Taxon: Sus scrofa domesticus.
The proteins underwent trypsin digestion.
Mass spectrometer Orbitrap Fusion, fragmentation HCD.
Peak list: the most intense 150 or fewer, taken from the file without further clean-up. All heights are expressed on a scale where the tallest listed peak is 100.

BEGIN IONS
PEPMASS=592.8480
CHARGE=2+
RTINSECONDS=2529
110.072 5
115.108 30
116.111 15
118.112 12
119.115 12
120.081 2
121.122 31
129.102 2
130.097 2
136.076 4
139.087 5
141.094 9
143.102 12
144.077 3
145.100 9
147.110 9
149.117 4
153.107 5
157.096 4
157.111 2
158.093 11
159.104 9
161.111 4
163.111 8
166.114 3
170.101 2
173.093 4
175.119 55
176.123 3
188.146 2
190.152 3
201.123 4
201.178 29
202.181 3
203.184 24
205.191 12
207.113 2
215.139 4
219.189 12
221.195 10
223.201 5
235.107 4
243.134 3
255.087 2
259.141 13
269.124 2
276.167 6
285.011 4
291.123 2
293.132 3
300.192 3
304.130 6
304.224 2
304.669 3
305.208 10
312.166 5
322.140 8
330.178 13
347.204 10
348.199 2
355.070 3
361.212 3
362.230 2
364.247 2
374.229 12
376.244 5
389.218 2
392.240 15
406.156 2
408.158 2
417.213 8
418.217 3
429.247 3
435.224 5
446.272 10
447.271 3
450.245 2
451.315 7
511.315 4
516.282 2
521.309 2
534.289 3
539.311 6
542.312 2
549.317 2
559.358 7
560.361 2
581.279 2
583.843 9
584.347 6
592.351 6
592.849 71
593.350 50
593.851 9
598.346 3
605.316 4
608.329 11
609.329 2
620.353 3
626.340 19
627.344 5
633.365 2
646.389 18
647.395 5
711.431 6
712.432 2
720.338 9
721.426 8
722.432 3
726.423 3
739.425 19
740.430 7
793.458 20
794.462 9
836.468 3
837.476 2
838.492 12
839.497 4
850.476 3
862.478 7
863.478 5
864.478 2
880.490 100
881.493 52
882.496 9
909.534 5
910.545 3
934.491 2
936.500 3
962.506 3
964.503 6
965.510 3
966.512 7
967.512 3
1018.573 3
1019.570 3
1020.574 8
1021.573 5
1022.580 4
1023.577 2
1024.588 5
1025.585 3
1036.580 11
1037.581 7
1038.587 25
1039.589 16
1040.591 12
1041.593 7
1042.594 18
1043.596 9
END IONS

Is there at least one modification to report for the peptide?
Yes, it has an iTRAQ 8-plex tag on the N-terminus.

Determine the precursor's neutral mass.
The m/z less the proton mass (1.00728), all multiplied by 2, is 1183.681 Da.

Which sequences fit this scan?
[iTRAQ8plex]-SFSLVATR, 0.99

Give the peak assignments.
175.119 y1+, 276.167 y2+, 347.204 y3+, 446.272 y4+, 559.358 y5+, 646.389 y6+, 793.458 y7+, 392.240 b1+, 539.311 b2+, 626.340 b3+, 739.425 b4+, 838.492 b5+, 909.534 b6+, 158.093 y1-NH3+, 259.141 y2-NH3+, 330.178 y3-NH3+, 429.247 y4-NH3+, 521.309 b2-H2O+, 608.329 b3-H2O+, 721.426 b4-H2O+, 364.247 a1+, 511.315 a2+, 598.346 a3+, 711.431 a4+, 583.843 p-H2O++, 592.849 p++, 300.192 int(SLV), 115.108 tag reporter, 116.111 tag reporter, 118.112 tag reporter, 119.115 tag reporter, 121.122 tag reporter, 176.123 y1+ isotope, 560.361 y5+ isotope, 584.347 p-H2O++ isotope, 593.350 p++ isotope, 593.851 p++ 2nd isotope, 609.329 b3-H2O+ isotope, 627.344 b3+ isotope, 647.395 y6+ isotope, 712.432 a4+ isotope, 722.432 b4-H2O+ isotope, 740.430 b4+ isotope, 794.462 y7+ isotope, 839.497 b5+ isotope, 910.545 b6+ isotope

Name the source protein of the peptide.
Tropomodulin 4 (TMOD4, A0A286ZL64), residues 228 to 235.

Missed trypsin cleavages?
Zero.

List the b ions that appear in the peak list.
b1, b2, b3, b4, b5 and b6.

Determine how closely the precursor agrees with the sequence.
That is an error of -4.5 ppm, since the calculated m/z is 592.8507.